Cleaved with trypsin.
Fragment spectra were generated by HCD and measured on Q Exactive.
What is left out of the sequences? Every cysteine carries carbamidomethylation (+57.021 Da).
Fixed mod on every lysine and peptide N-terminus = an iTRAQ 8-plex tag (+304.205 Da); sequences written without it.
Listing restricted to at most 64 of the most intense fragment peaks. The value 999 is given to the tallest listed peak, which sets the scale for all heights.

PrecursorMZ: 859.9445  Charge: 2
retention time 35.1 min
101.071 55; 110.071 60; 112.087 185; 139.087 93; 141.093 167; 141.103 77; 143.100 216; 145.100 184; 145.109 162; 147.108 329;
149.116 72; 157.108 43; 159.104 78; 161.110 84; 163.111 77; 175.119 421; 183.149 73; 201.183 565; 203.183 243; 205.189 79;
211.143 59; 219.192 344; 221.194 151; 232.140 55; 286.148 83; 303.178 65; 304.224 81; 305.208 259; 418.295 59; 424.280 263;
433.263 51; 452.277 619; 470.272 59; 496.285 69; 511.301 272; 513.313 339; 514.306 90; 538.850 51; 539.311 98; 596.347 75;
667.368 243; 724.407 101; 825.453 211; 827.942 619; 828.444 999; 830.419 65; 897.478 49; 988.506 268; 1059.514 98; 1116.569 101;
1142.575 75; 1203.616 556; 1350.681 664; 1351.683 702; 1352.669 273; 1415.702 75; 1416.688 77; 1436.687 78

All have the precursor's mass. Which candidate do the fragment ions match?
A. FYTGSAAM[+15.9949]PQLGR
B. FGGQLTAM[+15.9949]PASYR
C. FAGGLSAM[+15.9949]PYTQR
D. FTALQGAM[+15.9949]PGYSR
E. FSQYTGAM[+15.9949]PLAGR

E fits best. Matches (b and y ions) = 3 for A, 2 for B, 4 for C, 2 for D and 10 for E.

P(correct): 99%
Identified fragments: immonium Q = 101.071, immonium R-NH3 = 112.087, y1-H2O = 157.108, y1 = 175.119, y2 = 232.140, y3-NH3 = 286.148, y3 = 303.178, a1 = 424.280, b1 = 452.277, y5-NH3 = 496.285, y5 = 513.313, b2 = 539.311, y6-CH4SO = 596.347, b3 = 667.368, y8-CH4SO = 724.407, y9-CH4SO = 825.453, parent-CH4SO²⁺ = 827.942, parent-CH4SO²⁺ 13C = 828.444, b4 = 830.419, b6 = 988.506, y11-CH4SO = 1116.569, b8-CH4SO = 1142.575, b10 = 1416.688